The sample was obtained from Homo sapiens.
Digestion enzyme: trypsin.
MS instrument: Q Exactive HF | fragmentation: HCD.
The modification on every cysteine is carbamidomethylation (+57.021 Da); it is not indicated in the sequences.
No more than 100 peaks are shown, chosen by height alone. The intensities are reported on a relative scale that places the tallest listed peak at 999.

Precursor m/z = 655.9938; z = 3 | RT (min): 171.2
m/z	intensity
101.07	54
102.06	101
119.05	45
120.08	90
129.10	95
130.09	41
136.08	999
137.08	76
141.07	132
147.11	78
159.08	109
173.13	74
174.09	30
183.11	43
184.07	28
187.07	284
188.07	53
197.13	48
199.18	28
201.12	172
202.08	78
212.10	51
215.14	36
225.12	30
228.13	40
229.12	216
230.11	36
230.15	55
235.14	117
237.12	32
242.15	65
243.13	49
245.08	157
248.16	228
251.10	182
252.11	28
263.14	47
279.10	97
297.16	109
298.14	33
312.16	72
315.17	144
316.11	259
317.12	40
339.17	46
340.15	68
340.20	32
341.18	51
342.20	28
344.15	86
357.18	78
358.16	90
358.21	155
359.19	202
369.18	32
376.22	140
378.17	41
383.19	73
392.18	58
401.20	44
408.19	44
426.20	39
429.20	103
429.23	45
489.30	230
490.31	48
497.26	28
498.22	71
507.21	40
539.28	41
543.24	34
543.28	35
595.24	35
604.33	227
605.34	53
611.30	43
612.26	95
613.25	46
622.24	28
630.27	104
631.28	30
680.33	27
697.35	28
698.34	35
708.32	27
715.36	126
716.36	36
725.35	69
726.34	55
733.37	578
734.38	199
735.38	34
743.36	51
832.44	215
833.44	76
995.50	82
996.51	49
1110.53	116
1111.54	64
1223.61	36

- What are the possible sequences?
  {"ADEINSIIDYVEDIQTK": 0.99}

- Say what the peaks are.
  [(101.07, "Q immonium"), (102.06, "E immonium"), (129.10, "y1-H2O"), (130.09, "y1-NH3"), (136.08, "Y immonium"), (137.08, "Y immonium isotope"), (147.11, "y1"), (159.08, "a2"), (173.13, "internal SI-CO"), (174.09, "internal NS-CO"), (183.11, "internal SI-H2O"), (184.07, "internal NS-H2O"), (187.07, "b2"), (201.12, "internal SI"), (202.08, "internal NS"), (212.10, "internal QT-H2O"), (215.14, "internal EI-CO"), (225.12, "internal EI-H2O"), (228.13, "internal IN"), (229.12, "internal ID"), (230.11, "internal QT"), (230.15, "y2-H2O"), (235.14, "internal YV-CO"), (242.15, "internal IQ"), (243.13, "internal EI"), (245.08, "internal DE"), (248.16, "y2"), (251.10, "internal DY-CO"), (252.11, "internal DY-CO isotope"), (263.14, "internal YV"), (279.10, "internal DY"), (297.16, "internal INS-H2O"), (315.17, "internal INS"), (316.11, "b3"), (317.12, "b3 isotope"), (339.17, "internal EIN-H2O"), (340.15, "internal DEI-H2O"), (342.20, "internal IID"), (344.15, "internal VED"), (357.18, "internal EIN"), (358.16, "internal DEI"), (358.21, "y3-H2O"), (359.19, "y3-NH3"), (376.22, "y3"), (378.17, "internal DYV"), (392.18, "internal IDY"), (401.20, "a4"), (429.20, "b4"), (429.23, "internal SIID"), (489.30, "y4"), (490.31, "y4 isotope"), (507.21, "internal DYVE"), (543.24, "b5"), (604.33, "y5"), (605.34, "y5 isotope"), (612.26, "b6-H2O"), (613.25, "b6-NH3"), (630.27, "b6"), (631.28, "b6 isotope"), (715.36, "y6-H2O"), (716.36, "y6-H2O isotope"), (725.35, "b7-H2O"), (726.34, "b7-NH3"), (733.37, "y6"), (734.38, "y6 isotope"), (735.38, "y6 2nd isotope"), (743.36, "b7"), (832.44, "y7"), (833.44, "y7 isotope"), (995.50, "y8"), (996.51, "y8 isotope"), (1110.53, "y9"), (1111.54, "y9 isotope"), (1223.61, "y10")]

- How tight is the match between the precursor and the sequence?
  Calculation gives m/z 655.9932, hence an error of +0.9 ppm.

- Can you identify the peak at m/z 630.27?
  The annotation at m/z 630.27 is b6, which stands for the first 6 residues (ADEINS), charge 1+.

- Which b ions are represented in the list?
  b2, b3, b4, b5, b6 and b7.

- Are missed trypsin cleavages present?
  No.